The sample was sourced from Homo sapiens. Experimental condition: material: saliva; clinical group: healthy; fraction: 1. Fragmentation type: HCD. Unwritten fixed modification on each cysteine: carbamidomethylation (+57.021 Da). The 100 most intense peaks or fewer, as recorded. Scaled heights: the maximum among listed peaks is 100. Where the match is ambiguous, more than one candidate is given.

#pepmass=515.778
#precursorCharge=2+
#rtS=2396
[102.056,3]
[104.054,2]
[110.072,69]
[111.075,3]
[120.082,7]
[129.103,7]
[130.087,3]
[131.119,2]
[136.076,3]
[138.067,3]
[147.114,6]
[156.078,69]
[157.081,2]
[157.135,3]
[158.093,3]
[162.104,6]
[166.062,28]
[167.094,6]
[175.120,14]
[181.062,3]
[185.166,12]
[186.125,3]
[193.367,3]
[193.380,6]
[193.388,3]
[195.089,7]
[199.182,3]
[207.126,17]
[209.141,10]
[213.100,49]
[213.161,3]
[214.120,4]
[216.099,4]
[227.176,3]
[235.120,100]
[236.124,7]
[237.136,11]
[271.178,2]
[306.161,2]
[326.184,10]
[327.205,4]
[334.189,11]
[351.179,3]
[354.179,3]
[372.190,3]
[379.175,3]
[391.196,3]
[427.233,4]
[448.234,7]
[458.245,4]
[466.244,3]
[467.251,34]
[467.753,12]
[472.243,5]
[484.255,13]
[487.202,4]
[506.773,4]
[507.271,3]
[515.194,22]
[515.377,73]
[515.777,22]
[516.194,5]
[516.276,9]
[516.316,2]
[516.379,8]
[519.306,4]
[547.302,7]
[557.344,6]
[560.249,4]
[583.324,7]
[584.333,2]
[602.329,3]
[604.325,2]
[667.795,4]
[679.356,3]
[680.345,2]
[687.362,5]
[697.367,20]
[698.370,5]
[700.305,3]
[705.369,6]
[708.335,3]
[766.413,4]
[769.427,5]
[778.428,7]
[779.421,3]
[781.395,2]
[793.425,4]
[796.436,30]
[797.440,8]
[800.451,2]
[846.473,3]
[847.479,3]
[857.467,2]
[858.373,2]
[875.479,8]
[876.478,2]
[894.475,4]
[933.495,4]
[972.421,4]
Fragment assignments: y1 at 156.078; y2 at 213.100; y3 at 326.184; y4 at 427.233; y5 at 484.255; y6 at 583.324; y7 at 697.367; y8 at 796.436; y9 at 933.495; y9^2 at 467.251; b2 at 235.120; b3 at 334.189; b4 at 448.234; b5 at 547.302; b6 at 604.325; b7 at 705.369; b9 at 875.479; y1-H2O at 138.067; y2-H2O at 195.089; y5-H2O at 466.244; y7-H2O at 679.356; y7-NH3 at 680.345; y8-H2O at 778.428; y9-H2O^2 at 458.245; b7-H2O at 687.362; b8-H2O at 800.451; b9-H2O at 857.467; a2 at 207.126; a5 at 519.306; a9 at 847.479; precursor-H2O^2 at 506.773; precursor^2 at 515.777; int VN-CO at 186.125; int HV-CO at 209.141; int VN at 214.120; int HV at 237.136; int HVN at 351.179; int NVGT at 372.190; imm H at 110.072; imm H iso1 at 111.075; y1 iso1 at 157.081; b2 iso1 at 236.124; y9^2 iso1 at 467.753; precursor-H2O^2 iso1 at 507.271; precursor^2 iso1 at 516.276; y6 iso1 at 584.333; y7 iso1 at 698.370; y8 iso1 at 797.440; b9 iso1 at 876.478
Proposed peptides:
1) PHVNVGTIGH	firm
Calculated monoisotopic mass: 1029.5356 Da
Bonds covered: 9 of 9
Precursor neutral mass: 1029.541 Da
Residues whose order the peaks leave open: none